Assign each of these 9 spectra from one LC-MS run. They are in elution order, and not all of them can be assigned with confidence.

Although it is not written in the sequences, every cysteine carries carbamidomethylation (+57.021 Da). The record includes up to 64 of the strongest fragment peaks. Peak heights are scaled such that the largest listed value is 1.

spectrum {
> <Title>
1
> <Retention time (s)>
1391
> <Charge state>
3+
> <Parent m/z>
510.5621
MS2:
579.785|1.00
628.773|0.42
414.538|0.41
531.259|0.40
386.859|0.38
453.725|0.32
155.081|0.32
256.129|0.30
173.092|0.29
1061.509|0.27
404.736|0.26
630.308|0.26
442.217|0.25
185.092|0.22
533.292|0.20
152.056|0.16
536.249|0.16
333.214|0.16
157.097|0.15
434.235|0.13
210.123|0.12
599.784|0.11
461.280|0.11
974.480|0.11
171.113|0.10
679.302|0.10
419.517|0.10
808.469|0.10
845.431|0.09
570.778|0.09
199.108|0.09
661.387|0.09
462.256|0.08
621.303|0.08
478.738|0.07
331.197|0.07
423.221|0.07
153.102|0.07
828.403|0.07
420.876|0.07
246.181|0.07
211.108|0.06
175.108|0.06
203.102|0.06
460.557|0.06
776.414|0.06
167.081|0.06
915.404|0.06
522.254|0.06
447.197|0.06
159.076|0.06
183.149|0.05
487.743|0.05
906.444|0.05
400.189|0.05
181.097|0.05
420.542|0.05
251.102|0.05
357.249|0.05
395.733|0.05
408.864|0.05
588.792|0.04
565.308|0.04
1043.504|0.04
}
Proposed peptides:
* ATTPSES(+79.97)DKAESVK: high
Mods: phosphorylation on S7; Stretches of unproven order: A1-T2, P4-S7, V13-K14
Interpreted peaks: 155.081: b2-H2O; 157.097: PS-CO internal; 167.081: PS-H2O internal; 171.113: TP-CO internal; 173.092: b2; 175.108: TT-CO internal; 181.097: TP-H2O internal; 185.092: PS internal; 199.108: TP internal; 203.102: TT internal; 246.181: y2; 256.129: b3-H2O; 331.197: y6^2; 333.214: y3; 419.517: y11^3; 423.221: y8-H3PO4^2; 462.256: y4; 487.743: y9-H3PO4^2; 531.259: y10-H3PO4^2; 533.292: y5; 579.785: y11-H3PO4^2; 628.773: y11^2; 630.308: y12-H3PO4^2; 661.387: y6; 679.302: y12^2; 776.414: y7; 845.431: y8-H3PO4; 974.480: y9-H3PO4; 1061.509: y10-H3PO4

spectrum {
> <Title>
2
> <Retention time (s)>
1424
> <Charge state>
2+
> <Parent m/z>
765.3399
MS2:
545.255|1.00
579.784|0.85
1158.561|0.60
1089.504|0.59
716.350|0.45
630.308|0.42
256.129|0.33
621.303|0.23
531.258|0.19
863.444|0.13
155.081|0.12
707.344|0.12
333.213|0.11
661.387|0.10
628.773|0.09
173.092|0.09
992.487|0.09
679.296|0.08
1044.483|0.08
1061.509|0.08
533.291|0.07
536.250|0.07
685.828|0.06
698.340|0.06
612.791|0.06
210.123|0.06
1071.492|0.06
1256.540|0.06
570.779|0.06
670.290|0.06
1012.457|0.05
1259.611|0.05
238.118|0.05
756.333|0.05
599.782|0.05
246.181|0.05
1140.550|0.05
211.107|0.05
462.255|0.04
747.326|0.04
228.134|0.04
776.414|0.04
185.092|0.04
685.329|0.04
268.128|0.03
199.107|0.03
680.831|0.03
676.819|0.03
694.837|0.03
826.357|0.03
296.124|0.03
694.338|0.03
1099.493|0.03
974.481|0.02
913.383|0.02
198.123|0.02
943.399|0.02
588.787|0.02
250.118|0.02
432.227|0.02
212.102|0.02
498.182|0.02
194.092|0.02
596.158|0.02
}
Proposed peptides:
* ATTPS(+79.97)ESDKAESVK: high
Mods: phosphorylation on S5; Stretches of unproven order: A1-T2, P4-S5, V13-K14
Interpreted peaks: 155.081: b2-H2O; 173.092: b2; 199.107: TP internal; 246.181: y2; 256.129: b3-H2O; 333.213: y3; 432.227: y8^2; 462.255: y4; 531.258: y10-H3PO4^2; 533.291: y5; 579.784: y11-H3PO4^2; 596.158: PS(+79.97)ESD internal; 628.773: y11^2; 630.308: y12-H3PO4^2; 661.387: y6; 670.290: y12-H2O^2; 679.296: y12^2; 680.831: y13-H3PO4^2; 716.350: parent-H3PO4^2; 756.333: parent-H2O^2; 776.414: y7; 863.444: y8; 974.481: y9-H2O; 992.487: y9; 1061.509: y10-H3PO4; 1099.493: b11-H3PO4; 1158.561: y11-H3PO4; 1256.540: y11; 1259.611: y12-H3PO4

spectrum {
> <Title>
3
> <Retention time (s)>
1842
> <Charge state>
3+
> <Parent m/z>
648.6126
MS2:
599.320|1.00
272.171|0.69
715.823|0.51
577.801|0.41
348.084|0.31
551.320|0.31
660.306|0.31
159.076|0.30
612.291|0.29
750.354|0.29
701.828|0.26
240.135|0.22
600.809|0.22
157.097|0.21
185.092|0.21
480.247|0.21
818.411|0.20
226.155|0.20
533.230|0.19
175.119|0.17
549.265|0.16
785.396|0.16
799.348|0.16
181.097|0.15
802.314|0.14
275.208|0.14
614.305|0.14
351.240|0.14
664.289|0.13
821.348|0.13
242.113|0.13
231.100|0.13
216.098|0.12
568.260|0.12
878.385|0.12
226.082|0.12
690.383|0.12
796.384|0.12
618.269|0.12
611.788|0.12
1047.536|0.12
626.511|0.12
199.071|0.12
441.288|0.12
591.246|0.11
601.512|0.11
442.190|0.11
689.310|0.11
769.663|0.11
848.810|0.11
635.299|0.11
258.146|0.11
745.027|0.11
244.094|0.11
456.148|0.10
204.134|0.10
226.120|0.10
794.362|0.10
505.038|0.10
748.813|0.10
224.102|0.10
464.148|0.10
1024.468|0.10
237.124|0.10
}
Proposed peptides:
* SATSPT(+79.97)PSEKVDDESSAR: high
Mods: phosphorylation on T6; Stretches of unproven order: S1-A2, T3-S4, P5-T6, E9-K10, V11-D12, E14-A17
Interpreted peaks: 159.076: b2; 175.119: y1; 242.113: b3-H2O; 549.265: y5; 568.260: y10^2; 611.788: y11^2; 660.306: y12^2; 664.289: y6; 701.828: y13-H3PO4^2; 750.354: y14-H3PO4^2; 799.348: y14^2; 878.385: y8

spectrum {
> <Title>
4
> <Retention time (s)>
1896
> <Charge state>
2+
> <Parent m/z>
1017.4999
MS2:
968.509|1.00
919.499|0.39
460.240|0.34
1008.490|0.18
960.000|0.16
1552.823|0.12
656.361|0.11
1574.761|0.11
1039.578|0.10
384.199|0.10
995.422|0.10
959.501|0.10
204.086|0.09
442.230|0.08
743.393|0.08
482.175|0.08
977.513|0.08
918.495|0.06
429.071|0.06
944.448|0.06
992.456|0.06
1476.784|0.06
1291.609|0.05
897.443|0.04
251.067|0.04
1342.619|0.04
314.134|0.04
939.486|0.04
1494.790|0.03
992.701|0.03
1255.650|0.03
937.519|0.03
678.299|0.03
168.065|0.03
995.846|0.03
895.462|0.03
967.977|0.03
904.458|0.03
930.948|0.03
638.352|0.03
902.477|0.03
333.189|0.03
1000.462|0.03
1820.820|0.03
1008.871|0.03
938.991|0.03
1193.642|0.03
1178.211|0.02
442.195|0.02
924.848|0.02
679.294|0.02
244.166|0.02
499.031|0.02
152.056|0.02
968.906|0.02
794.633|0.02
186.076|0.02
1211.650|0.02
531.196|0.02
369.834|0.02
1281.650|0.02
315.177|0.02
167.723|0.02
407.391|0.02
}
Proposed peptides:
* SARS(+79.97)PVTSEPAKSPVPSEK: high
Mods: phosphorylation on S4; Stretches of unproven order: S1-R3, P5-V6, S8-E9, P10-K12, P14-V15, P16-E18
Interpreted peaks: 314.134: SEP internal; 315.177: b3; 384.199: b4-H3PO4; 442.230: y4-H2O; 460.240: y4; 482.175: b4; 638.352: y6-H2O; 656.361: y6; 678.299: b6; 743.393: y7; 895.462: b18-H3PO4^2; 897.443: b9-H3PO4; 944.448: b18^2; 968.509: parent-H3PO4^2; 995.422: b9; 1008.490: parent-H2O^2; 1039.578: y10; 1255.650: y12; 1291.609: b12; 1476.784: b15-H3PO4; 1552.823: y15; 1574.761: b15

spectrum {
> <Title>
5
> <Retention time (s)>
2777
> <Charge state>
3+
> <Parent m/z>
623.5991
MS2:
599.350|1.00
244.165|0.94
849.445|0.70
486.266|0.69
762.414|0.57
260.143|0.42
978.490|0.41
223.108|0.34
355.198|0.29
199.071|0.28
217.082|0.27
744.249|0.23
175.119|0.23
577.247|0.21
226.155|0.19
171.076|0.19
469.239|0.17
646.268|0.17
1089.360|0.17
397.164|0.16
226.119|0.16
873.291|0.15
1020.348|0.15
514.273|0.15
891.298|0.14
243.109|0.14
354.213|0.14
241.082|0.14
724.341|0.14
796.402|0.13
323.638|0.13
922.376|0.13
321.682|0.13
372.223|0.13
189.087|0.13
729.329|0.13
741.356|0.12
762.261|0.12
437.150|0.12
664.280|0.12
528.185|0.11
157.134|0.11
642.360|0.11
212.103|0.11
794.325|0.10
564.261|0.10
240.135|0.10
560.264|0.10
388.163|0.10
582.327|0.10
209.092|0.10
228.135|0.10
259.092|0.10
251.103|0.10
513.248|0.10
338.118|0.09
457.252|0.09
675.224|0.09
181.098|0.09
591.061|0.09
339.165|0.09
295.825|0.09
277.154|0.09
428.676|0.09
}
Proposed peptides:
* KMS(+79.97)TM(+15.99)SEESYLNQPK: medium
* KMST(+79.97)M(+15.99)SEESYLNQPK: very low
* KM(+15.99)S(+79.97)TMSEESYLNQPK: very low
Interpreted peaks (best match): 189.087: SE-CO internal; 199.071: SE-H2O internal; 217.082: SE internal; 223.108: SY-CO internal; 226.119: QP internal; 226.155: y2-H2O; 228.135: LN internal; 241.082: EE-H2O internal; 243.109: NQ internal; 244.165: y2; 251.103: SY internal; 259.092: EE internal; 260.143: b2; 277.154: YL internal; 338.118: b5^2; 354.213: y3-H2O; 355.198: y3-NH3; 372.223: y3; 397.164: b7-H3PO4^2; 437.150: b7-H2O^2; 469.239: y4-NH3; 486.266: y4; 528.185: b4; 577.247: b5-H3PO4; 582.327: y5-NH3; 599.350: y5; 664.280: b6-H3PO4; 675.224: b5; 744.249: b6-H2O; 762.261: b6; 762.414: y6; 849.445: y7; 873.291: b7-H2O; 891.298: b7; 978.490: y8; 1020.348: b8; 1089.360: b9-H2O

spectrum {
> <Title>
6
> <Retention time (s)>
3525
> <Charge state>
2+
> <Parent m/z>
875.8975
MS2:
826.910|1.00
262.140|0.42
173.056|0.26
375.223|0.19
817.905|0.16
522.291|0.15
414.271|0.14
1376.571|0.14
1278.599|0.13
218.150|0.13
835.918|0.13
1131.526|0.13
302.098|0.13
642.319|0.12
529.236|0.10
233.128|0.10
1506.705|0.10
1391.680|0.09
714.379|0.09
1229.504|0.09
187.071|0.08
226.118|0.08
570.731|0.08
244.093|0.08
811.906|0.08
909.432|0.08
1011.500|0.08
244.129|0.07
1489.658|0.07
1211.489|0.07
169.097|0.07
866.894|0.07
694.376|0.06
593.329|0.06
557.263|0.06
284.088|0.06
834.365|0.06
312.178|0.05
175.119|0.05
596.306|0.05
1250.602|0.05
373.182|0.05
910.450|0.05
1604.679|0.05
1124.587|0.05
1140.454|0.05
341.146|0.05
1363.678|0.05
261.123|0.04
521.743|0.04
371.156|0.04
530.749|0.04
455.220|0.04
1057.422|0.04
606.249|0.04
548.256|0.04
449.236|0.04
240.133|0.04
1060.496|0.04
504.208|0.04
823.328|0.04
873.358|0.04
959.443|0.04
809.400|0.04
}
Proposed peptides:
* SERSS(+79.97)ITSETAFIDK: low
* SERS(+79.97)SITSETAFIDK: low
Interpreted peaks (best match): 244.129: y2-H2O; 262.140: y2; 373.182: b3; 375.223: y3; 522.291: y4; 529.236: b5-H3PO4; 530.749: b10-H3PO4^2; 570.731: b10-H2O^2; 593.329: y5; 606.249: b11-H2O^2; 642.319: b6-H3PO4; 694.376: y6; 823.328: b7-H2O; 826.910: parent-H3PO4^2; 866.894: parent-H2O^2; 910.450: y8; 959.443: b9-H3PO4; 1011.500: y9; 1057.422: b9; 1060.496: b10-H3PO4; 1124.587: y10; 1131.526: b11-H3PO4; 1140.454: b10-H2O; 1211.489: b11-H2O; 1229.504: b11; 1278.599: b12-H3PO4; 1376.571: b12; 1391.680: b13-H3PO4; 1489.658: b13; 1506.705: b14-H3PO4; 1604.679: b14

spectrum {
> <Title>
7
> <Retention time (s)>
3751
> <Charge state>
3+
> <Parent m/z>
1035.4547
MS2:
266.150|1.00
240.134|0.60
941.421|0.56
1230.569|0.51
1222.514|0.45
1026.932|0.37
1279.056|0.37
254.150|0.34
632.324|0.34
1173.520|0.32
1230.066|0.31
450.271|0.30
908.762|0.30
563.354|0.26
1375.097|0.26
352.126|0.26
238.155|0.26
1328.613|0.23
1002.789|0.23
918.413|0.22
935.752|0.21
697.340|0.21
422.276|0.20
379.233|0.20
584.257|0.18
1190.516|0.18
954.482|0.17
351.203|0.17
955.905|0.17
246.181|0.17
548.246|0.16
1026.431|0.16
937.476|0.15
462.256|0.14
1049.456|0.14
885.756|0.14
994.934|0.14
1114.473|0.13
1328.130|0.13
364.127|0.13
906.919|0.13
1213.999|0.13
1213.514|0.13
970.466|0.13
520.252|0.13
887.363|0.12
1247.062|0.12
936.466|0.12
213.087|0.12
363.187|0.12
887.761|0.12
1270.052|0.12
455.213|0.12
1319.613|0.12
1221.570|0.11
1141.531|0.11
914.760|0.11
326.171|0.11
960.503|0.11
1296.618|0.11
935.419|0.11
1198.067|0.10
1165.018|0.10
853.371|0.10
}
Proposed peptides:
* ALS(+79.97)PVLSEMSVHSTAM(+15.99)SHTSRS(+79.97)PTASEK: low
* ALS(+79.97)PVLSEMSVHSTAM(+15.99)S(+79.97)HTSRSPTASEK: very low
* ALS(+79.97)PVLSEMSVHSTAM(+15.99)SHTS(+79.97)RSPTASEK: very low
* ALS(+79.97)PVLSEMSVHS(+79.97)TAM(+15.99)SHTSRSPTASEK: very low
Interpreted peaks (best match): 254.150: b3-H3PO4; 351.203: b4-H3PO4; 352.126: b3; 363.187: y3; 364.127: S(+79.97)PV internal; 450.271: b5-H3PO4; 520.252: a5; 548.246: b5; 563.354: b6-H3PO4; 632.324: y6; 906.919: y17-H3PO4^2; 918.413: y25^3; 955.905: y17^2; 1002.789: parent-H3PO4^3; 1114.473: y20^2; 1173.520: y22-H3PO4^2; 1190.516: y22-CH4SO^2; 1213.514: y22-H2O^2; 1213.999: y22-NH3^2; 1222.514: y22^2; 1230.066: y23-H3PO4^2; 1230.569: y23-H3PO4^2 M+1; 1247.062: y23-CH4SO^2; 1270.052: y23-H2O^2; 1279.056: y23^2; 1328.130: y25-H3PO4^2

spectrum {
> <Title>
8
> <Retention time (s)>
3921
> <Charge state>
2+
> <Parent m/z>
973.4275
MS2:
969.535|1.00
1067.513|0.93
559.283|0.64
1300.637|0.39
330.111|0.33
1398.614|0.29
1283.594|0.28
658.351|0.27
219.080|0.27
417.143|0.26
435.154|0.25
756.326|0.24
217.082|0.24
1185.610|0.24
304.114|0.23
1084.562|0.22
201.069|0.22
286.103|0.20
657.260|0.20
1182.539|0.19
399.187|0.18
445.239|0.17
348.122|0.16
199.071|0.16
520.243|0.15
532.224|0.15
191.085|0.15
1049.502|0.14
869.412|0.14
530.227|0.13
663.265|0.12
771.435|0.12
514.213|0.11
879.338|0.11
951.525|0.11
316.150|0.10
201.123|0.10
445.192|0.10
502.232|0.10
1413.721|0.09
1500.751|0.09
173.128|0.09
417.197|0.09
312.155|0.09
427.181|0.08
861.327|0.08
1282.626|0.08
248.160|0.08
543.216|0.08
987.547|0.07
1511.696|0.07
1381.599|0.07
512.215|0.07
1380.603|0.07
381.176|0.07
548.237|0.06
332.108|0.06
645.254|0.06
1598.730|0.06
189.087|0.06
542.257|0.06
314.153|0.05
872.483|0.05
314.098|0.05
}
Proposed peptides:
* MSESLDTDPTLVNS(+79.97)QTK: medium
* MSESLDTDPTLVNSQT(+79.97)K: very low
Interpreted peaks (best match): 173.128: SL-CO internal; 189.087: SE-CO internal; 191.085: a2; 199.071: SE-H2O internal; 201.069: b2-H2O; 201.123: SL internal; 217.082: SE internal; 219.080: b2; 248.160: y2; 286.103: SES-H2O internal; 304.114: SES internal; 314.098: DTD-H2O internal; 316.150: SLD internal; 330.111: b3-H2O; 332.108: DTD internal; 348.122: b3; 417.143: b4-H2O; 417.197: SESL internal; 435.154: b4; 445.192: ESLD internal; 445.239: y4-H3PO4; 520.243: a5; 530.227: b5-H2O; 543.216: y4; 548.237: b5; 559.283: y5-H3PO4; 645.254: b6-H2O; 657.260: y5; 658.351: y6-H3PO4; 663.265: b6; 756.326: y6; 771.435: y7-H3PO4; 861.327: b8-H2O; 869.412: y7; 872.483: y8-H3PO4; 879.338: b8; 969.535: y9-H3PO4; 1049.502: y9-H2O; 1067.513: y9; 1084.562: y10-H3PO4; 1182.539: y10; 1185.610: y11-H3PO4; 1283.594: y11; 1300.637: y12-H3PO4; 1380.603: y12-H2O; 1381.599: y12-NH3; 1398.614: y12; 1413.721: y13-H3PO4; 1500.751: y14-H3PO4; 1511.696: y13; 1598.730: y14

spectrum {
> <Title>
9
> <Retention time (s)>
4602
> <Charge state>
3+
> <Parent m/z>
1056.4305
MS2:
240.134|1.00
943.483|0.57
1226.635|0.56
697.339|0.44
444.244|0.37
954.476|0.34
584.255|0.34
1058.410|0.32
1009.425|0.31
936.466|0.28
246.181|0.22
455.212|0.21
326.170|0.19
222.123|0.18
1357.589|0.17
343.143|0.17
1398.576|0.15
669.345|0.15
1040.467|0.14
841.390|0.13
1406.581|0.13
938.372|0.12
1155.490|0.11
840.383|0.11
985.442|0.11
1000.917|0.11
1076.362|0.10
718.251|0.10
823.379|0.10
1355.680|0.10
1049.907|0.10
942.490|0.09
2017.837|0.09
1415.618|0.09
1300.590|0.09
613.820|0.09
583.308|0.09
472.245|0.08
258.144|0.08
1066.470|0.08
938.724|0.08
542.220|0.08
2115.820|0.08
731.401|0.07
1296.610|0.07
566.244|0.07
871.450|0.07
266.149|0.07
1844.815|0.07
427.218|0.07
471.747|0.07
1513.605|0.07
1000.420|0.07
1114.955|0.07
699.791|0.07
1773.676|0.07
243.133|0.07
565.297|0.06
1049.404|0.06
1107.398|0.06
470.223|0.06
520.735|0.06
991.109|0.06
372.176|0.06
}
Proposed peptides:
* EKPDLEELPMNMEDNEDAES(+79.97)TKS(+79.97)EVK: medium
* EKPDLEELPMNMEDNEDAEST(+79.97)KS(+79.97)EVK: very low
Interpreted peaks (best match): 240.134: b2-H2O; 243.133: LE internal; 246.181: y2; 258.144: b2; 326.170: PDL internal; 343.143: PMN internal; 372.176: LEE internal; 444.244: y4-H3PO4; 455.212: PDLE internal; 470.223: b4; 520.735: y9-H3PO4^2; 542.220: y4; 565.297: b5-H2O; 583.308: b5; 584.255: PDLEE internal; 697.339: PDLEEL internal; 699.791: y12-H3PO4^2; 718.251: PMNMED internal; 823.379: b7-H2O; 840.383: y7-H3PO4; 841.390: b7; 936.466: b8-H2O; 954.476: b8; 1040.467: y9-H3PO4; 1058.410: y18-H3PO4^2; 1107.398: y18^2; 1114.955: y19-H3PO4^2; 1155.490: y10-H3PO4; 1296.610: b11; 1398.576: y12-H3PO4; 1406.581: y24-H3PO4^2; 1513.605: y13-H3PO4; 1773.676: y15-H3PO4; 2115.820: y18-H3PO4

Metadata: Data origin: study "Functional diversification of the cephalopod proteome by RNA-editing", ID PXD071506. Species listed for the study: Homo sapiens and Doryteuthis pealeii. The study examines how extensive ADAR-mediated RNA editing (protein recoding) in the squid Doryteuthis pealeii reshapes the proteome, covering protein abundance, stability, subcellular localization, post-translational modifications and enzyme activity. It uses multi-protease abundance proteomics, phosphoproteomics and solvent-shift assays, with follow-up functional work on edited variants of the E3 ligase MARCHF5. For digestion, trypsin was used. Instrument: Orbitrap Exploris 480 (fragmentation by HCD).